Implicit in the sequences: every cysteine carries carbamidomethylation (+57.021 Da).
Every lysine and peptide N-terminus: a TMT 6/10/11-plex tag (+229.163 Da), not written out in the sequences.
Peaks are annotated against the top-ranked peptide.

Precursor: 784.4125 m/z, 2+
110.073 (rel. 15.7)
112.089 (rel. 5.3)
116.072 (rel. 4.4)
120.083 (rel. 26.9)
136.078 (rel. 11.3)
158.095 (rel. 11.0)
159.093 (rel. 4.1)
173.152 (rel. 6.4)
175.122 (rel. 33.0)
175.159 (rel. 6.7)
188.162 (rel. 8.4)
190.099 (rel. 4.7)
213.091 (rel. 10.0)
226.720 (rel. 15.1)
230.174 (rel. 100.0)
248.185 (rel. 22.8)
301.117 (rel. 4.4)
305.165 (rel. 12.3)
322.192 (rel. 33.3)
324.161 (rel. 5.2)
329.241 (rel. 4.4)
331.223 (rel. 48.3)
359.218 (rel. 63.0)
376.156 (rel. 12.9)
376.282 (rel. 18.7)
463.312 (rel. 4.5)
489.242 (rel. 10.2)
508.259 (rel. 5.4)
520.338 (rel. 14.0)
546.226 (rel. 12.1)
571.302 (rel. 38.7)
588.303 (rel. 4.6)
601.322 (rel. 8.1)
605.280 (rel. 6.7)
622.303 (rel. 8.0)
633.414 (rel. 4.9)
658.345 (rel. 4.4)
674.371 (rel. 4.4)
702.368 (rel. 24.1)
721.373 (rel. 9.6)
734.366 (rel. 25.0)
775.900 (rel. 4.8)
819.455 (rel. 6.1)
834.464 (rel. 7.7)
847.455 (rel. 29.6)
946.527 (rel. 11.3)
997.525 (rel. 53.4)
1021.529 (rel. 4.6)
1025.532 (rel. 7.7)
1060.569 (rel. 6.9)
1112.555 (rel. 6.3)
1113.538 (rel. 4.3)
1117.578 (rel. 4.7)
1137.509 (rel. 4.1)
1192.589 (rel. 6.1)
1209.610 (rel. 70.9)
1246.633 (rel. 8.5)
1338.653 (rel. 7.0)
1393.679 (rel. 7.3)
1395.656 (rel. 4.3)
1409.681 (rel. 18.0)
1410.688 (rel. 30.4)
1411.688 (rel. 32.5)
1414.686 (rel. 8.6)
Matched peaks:
y(1) 175.122
y(2) 322.192
y(4) 508.259
y(5) 622.303
y(6) 721.373
y(7) 834.464
y(8) 997.525
y(9) 1112.555
y(10) 1209.610
b(1) 359.218
b(3) 571.302
b(4) 734.366
b(5) 847.455
b(6) 946.527
b(7) 1060.569
b(9) 1246.633
y(1)-NH3 158.095
y(2)-NH3 305.165
y(5)-NH3 605.280
y(10)-NH3 1192.589
a(1) 331.223
a(5) 819.455
p-NH3++ 775.900
PD internal 213.091
NGE internal 301.117
PDY internal 376.156
PDYL internal 489.242
PDYLV internal 588.303
Imm-R-NH3 112.089
Imm-F 120.083
Imm-Y 136.078
intact tag 230.174
Match: EPDYLVNGEFR [99%]
Modified residues: only the fixed ones | Formula: C68[13C]4H107N16[15N]O22 | Bonds covered: 9 of 10 | Precursor neutral mass: 1566.810 Da

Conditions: Organism of origin: Arabidopsis thaliana. Recorded for this sample: material: whole seedlings. Digest: trypsin. Spectra were acquired by HCD fragmentation; the instrument was Q Exactive.